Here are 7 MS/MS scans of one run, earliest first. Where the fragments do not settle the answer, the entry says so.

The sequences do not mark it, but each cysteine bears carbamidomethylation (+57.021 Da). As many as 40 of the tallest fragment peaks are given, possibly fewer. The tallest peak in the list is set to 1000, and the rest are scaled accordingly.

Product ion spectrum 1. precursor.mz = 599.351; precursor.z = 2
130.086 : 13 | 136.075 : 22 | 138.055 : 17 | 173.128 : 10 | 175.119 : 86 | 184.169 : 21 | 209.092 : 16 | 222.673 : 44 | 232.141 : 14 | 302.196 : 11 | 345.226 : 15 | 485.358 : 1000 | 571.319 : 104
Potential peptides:
1. IAKCKAIAHGK with an M+1 precursor - tentative, 45%
Neutral mass: 1196.687 Da (M+1 peak)
Peak labels: 130.086 [y1-NH3]

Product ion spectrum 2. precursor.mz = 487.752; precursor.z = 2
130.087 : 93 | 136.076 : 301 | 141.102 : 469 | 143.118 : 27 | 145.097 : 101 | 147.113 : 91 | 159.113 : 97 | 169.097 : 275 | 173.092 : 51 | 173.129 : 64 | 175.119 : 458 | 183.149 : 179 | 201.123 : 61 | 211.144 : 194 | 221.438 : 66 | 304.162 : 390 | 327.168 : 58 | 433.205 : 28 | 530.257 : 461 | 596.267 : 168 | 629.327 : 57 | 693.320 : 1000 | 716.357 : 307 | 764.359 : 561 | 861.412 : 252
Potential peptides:
1. LPAPYQ(+0.98)ER - confident, 98%
Intensity explained: 74%; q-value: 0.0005; Neutral mass: 973.489 Da; Order not shown by the fragments: none
Peak labels: 693.320 [y5]; 764.359 [y6]; 141.102 [PA-CO internal]; 175.119 [y1]; 304.162 [y2]; 136.076 [Y immonium]; 169.097 [PA internal]; 861.412 [y7]; 211.144 [b2]; 183.149 [a2]; 596.267 [y4]; 433.205 [y3]

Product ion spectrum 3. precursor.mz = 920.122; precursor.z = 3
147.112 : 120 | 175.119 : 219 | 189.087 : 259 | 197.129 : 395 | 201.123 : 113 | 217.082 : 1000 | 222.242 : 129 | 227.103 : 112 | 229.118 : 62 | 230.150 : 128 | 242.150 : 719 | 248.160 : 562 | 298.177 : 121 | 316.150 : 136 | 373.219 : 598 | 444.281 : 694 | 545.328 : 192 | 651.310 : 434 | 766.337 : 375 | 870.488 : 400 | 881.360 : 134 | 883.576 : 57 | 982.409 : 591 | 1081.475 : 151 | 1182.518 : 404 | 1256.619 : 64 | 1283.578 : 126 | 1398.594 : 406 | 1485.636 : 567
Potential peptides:
1. SEVEELSKRPVSCPECPEVTPVTK with an M+1 precursor - fairly confident, 90%
Intensity explained: 40%; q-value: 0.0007; Neutral mass: 2757.344 Da (M+1 peak); Order not shown by the fragments: S1-E2, E4-C13, P14-C16, P17-V19, P21-V22
Peak labels: 217.082 [b2]; 444.281 [y4]; 248.160 [y2]; 870.488 [y8]; 189.087 [a2]; 545.328 [y5]; 316.150 [b3]; 230.150 [y2-H2O]; 298.177 [VTP internal]; 147.112 [y1]; 1256.619 [y11]

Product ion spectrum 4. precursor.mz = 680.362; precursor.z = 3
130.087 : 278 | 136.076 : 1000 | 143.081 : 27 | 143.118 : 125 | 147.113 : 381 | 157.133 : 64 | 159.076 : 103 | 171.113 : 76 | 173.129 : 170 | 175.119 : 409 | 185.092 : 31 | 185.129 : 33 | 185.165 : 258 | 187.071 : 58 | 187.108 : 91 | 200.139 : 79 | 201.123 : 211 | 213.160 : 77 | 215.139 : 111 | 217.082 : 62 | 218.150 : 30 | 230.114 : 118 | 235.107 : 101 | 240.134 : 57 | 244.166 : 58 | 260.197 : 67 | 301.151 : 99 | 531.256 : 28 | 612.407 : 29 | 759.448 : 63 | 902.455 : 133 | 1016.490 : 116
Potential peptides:
1. VAKLTVM(+15.99)VYNGEQQEAIK with an M+2 precursor - fairly confident, 90%
Intensity explained: 68%; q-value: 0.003; Neutral mass: 2038.064 Da (M+2 peak); Order not shown by the fragments: V1-A2, K3-V6, V8-Y9, G11-A16
Peak labels: 136.076 [Y immonium]; 147.113 [y1]; 130.087 [y1-NH3]; 201.123 [TV internal]; 173.129 [TV-CO internal]; 902.455 [y8]; 143.118 [a2]; 1016.490 [y9]; 215.139 [LT internal]; 159.076 [GE-CO internal]; 200.139 [AK internal]; 171.113 [b2]; 260.197 [y2]; 157.133 [AI-CO internal]; 759.448 [b7]; 187.071 [GE internal]; 185.129 [AI internal]; 612.407 [b6]

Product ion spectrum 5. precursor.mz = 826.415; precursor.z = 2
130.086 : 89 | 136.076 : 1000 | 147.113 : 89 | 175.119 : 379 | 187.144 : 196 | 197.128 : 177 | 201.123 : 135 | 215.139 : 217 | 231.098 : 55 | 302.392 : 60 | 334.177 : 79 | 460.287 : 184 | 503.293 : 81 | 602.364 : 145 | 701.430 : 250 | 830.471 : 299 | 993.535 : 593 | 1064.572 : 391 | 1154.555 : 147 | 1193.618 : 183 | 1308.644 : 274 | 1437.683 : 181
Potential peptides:
1. ADLQ(+0.98)TEYEVRDALK - leaning, 65%
2. ADLQTEYEVRDALK with an M+1 precursor - doubtful, 20%
The 1 Da shift has two readings: isotope or deamidation.
Neutral mass: 1650.815 Da
Peak labels for the first candidate: 136.076 [Y immonium]; 993.535 [y8]; 830.471 [y7]; 701.430 [y6]; 602.364 [y5]; 130.086 [y1-NH3]; 147.113 [y1]; 231.098 [Q(+0.98)T internal]

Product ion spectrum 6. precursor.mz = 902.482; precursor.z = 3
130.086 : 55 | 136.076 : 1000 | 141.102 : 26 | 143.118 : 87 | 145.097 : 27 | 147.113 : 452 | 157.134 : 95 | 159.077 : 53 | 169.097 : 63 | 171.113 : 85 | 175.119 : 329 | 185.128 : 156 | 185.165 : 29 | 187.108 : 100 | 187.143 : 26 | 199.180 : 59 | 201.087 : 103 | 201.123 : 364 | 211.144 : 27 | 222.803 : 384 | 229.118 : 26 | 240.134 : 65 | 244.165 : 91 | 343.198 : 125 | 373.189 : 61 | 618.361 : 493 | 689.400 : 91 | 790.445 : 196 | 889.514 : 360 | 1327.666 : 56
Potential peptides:
1. KLSTADLQVN(+0.98)QGASTTSIVTAPFQVK - doubtful, 35%
2. KLSTADLQ(+0.98)VNQGASTTSIVTAPFQVK - doubtful, 10%
3. KLSTADLQVNQ(+0.98)GASTTSIVTAPFQVK - doubtful, 10%
Neutral mass: 2704.424 Da
Peak labels for the first candidate: 618.361 [y5]; 147.113 [y1]; 889.514 [y8]; 790.445 [y7]; 689.400 [y6]; 373.189 [PFQ internal]; 130.086 [y1-NH3]

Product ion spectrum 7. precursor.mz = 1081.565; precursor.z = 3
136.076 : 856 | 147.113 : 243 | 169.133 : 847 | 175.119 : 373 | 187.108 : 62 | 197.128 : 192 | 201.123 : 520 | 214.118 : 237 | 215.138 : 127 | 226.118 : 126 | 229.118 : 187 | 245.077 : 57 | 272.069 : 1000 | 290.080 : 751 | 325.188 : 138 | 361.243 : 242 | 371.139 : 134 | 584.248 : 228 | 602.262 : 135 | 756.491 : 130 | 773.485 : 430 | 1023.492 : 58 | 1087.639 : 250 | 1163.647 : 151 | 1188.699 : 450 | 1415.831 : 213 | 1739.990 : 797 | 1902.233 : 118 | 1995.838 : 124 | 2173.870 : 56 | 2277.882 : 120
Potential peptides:
1. ECVNVTVDPVQFN(+0.98)PVQNLTGSAVGQKVTLK - tentative, 60%
2. ECVNVTVDPVQ(+0.98)FNPVQNLTGSAVGQKVTLK - doubtful, 20%
3. ECVNVTVDPVQFNPVQNLTGSAVGQKVTLK with an M+1 precursor - doubtful, 10%
The 1 Da shift has two readings: isotope or deamidation.
Neutral mass: 3241.673 Da
Peak labels for the first candidate: 272.069 [b2-H2O]; 169.133 [PV-CO internal]; 1739.990 [y17]; 290.080 [b2]; 201.123 [VT internal]; 1188.699 [y12]; 773.485 [y7]; 1087.639 [y11]; 147.113 [y1]; 361.243 [y3]; 214.118 [VN internal]; 584.248 [b5-H2O]; 1415.831 [y14]; 197.128 [PV internal]; 1163.647 [y22(2+)]; 325.188 [PVQ internal]; 602.262 [b5]; 371.139 [b3-H2O]; 215.138 [LT internal]

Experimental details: Proteins were cut into peptides with trypsin. MS instrument: Q Exactive.